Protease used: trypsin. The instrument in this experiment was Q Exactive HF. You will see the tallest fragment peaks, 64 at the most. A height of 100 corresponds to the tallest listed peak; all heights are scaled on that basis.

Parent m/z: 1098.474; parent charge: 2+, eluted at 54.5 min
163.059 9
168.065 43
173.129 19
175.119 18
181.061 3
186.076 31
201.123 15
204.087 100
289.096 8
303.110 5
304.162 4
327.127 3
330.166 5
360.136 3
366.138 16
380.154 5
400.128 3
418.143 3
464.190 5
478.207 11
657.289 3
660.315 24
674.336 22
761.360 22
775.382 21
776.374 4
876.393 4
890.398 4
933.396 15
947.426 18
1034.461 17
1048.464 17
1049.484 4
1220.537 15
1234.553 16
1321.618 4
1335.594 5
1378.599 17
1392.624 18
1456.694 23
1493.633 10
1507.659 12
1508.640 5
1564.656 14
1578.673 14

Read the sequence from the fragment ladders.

The precursor ion (m/z 1098.474, charge 2+) has a neutral mass of 2194.933 Da.

y ions read from the C-terminal end; the starting point is water plus a proton (19.018):
y1 175.119: +156.101 = R
y2 304.162: +129.043 = E
y(n) 478.207: +174.045 = perhaps S + S
y(n) 674.336: +196.129 = maybe P + V; order not shown
y(n) 775.382: +101.046 = T
y(n) 890.398: +115.016 = D
y(n) 947.426: +57.028 = G
y(n) 1048.464: +101.038 = T
y(n) 1234.553: +186.089 = W
y(n) 1335.594: +101.041 = T
y(n) 1392.624: +57.030 = G
y(n) 1507.659: +115.035 = D
Mass difference, last y ion to MH+: 688.28 = an open gap

Stepping through the b ions from the N-terminus, beginning from a proton (1.007):
b2 201.123: +200.116 = maybe L/I + S, or T + V; order not shown
b3 330.166: +129.043 = E

Between the cleavages of b 330.166 and y 1507.659, by the precursor mass: 359.12 = an open gap

Result: [gap 200.116]E[gap 359.12]DGTWTGDT[gap 196.129][gap 174.045]ER, incomplete where a mass is shown.

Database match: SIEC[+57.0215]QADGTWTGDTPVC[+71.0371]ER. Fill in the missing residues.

200.116: SI, 200.116 by calculation
359.12: C[+57.0215]QA, 359.126 by calculation
196.129: PV, 196.121 by calculation
174.045: C[+71.0371], 174.046 by calculation
Its calculated mass is 2194.926 Da, and the precursor gives 2194.933.

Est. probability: 0.90
Annotated peaks:
y1	175.119
y2	304.162
y3	478.207
y5	674.336
y6	775.382
y7	890.398
y8	947.426
y9	1048.464
y10	1234.553
y11	1335.594
y12	1392.624
y13	1507.659
y14	1578.673
b2	201.123
b3	330.166
a2	173.129
internal-C[+57.0215]QA	360.136
internal-EC[+57.0215]Q-H2O	400.128
internal-EC[+57.0215]Q	418.143